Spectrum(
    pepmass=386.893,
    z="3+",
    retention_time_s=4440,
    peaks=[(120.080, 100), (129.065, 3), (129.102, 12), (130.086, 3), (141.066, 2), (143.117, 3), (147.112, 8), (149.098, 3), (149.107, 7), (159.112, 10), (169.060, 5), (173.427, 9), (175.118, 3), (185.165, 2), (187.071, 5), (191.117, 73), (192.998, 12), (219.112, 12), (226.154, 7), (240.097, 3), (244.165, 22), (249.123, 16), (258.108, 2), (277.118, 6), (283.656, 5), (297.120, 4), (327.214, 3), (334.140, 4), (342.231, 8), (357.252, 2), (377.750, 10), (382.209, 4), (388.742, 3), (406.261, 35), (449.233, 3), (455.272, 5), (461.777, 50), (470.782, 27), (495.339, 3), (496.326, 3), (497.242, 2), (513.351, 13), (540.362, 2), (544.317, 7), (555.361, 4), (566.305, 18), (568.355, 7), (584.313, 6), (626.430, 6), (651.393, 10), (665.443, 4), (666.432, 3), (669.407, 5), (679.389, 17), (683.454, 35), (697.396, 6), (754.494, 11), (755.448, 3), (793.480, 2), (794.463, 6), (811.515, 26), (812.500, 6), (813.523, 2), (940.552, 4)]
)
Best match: AFEGAGIRLPK (prob. 0.99)
PTMs: none
Formula: C53H87N15O14
Monoisotopic mass: 1157.6557 Da
Matched intensity: 75%
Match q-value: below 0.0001
Precursor neutral mass: 1157.657 Da
Peak labels:
147.112	y(1)
244.165	y(2)
357.252	y(3)
513.351	y(4)
626.430	y(5)
683.454	y(6)
342.231	y(6)^2
754.494	y(7)
377.750	y(7)^2
811.515	y(8)
406.261	y(8)^2
940.552	y(9)
470.782	y(9)^2
544.317	y(10)^2
219.112	b(2)
129.102	y(1)-H2O
130.086	y(1)-NH3
226.154	y(2)-H2O
495.339	y(4)-H2O
496.326	y(4)-NH3
666.432	y(6)-NH3
461.777	y(9)-H2O^2
191.117	a(2)
129.065	internal GA
169.060	internal EG-H2O
187.071	internal EG
240.097	internal EGA-H2O
249.123	internal FE-CO
258.108	internal EGA
277.118	internal FE
327.214	internal GIR
334.140	internal FEG
120.080	imm(F)

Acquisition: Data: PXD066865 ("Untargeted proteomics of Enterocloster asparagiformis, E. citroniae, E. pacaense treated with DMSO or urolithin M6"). Conditions of this sample: material: cell lysate; treatment: vehicle (DMSO); time: 4 h. The digestion used trypsin. MS used: Orbitrap Fusion.